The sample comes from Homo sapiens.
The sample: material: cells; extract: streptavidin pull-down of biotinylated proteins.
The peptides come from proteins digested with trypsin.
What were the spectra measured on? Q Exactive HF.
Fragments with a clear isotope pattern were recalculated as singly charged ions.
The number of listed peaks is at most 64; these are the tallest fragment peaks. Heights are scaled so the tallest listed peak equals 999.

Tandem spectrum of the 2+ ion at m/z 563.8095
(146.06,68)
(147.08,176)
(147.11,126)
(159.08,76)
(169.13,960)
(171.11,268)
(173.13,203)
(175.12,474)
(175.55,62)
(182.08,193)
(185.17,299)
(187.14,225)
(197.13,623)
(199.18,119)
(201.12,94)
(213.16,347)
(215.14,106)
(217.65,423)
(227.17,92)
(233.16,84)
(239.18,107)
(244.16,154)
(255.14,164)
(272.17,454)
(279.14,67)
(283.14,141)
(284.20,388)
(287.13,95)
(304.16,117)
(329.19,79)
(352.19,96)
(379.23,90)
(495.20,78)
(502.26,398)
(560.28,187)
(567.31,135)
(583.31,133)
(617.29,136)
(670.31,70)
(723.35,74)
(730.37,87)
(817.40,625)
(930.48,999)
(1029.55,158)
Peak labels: 175.12 is y1 +R, 272.17 is y2 +P, 502.26 is y4 +TE, 617.29 is y5 +D, 730.37 is y6 +I, 817.40 is y7 +S, 930.48 is y8 +L, 1029.55 is y9 +V, 197.13 is b2 +PV, 255.14 is y2-NH3, 379.23 is b4-H2O, 169.13 is a2, 173.13 is int. LS-CO, 185.17 is int. VL-CO, 201.12 is int. LS, 213.16 is int. VL
Match: PVLSIDTEPR (99%)
Molecular formula: C49H83N13O17 | Error: +1.3 ppm | Intensity explained: 61% | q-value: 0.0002 | Source protein: Chromosome alignment-maintaining phosphoprotein 1 (CHAMP1, Q96JM3) | Protein's organism: Homo sapiens | Measured neutral mass: 1125.604 Da | Order not shown by the fragments: T7-E8